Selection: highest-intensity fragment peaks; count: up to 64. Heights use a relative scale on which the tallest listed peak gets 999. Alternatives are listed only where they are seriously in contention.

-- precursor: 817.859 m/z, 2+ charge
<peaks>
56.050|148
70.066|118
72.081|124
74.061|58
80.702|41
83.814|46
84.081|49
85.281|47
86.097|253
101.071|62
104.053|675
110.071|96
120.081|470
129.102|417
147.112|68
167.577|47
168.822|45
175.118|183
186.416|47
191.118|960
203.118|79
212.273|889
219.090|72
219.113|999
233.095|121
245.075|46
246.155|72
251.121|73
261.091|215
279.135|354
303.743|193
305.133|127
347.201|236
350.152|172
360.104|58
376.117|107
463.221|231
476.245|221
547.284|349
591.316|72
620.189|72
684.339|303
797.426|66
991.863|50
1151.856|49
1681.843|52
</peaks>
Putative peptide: AFMEDEDIHAETAR [almost certain, 99%]
Monoisotopic mass: 1633.7042 Da
Matched intensity: 61%
Bonds covered: 9 of 13
Neutral mass: 1633.703 Da
Peak identities:
- 74.061: immonium T
- 86.097: immonium L/I
- 104.053: immonium M
- 110.071: immonium H
- 120.081: immonium F
- 175.118: y1
- 191.118: a2
- 219.113: b2
- 233.095: int(ME-CO)
- 245.075: int(ED)
- 246.155: y2
- 261.091: int(ME)
- 347.201: y3
- 350.152: b3
- 360.104: int(DED)
- 376.117: int(MED)
- 476.245: y4
- 547.284: y5
- 684.339: y6
- 797.426: y7

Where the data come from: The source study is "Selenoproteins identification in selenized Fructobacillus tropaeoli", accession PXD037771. Sampled organism(s): Fructobacillus tropaeoli. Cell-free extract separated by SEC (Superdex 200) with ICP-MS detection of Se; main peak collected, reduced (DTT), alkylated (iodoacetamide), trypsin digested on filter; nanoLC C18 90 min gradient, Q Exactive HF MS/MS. The protease used was trypsin. Peptides were fragmented with HCD and the spectra were recorded on Q Exactive HF.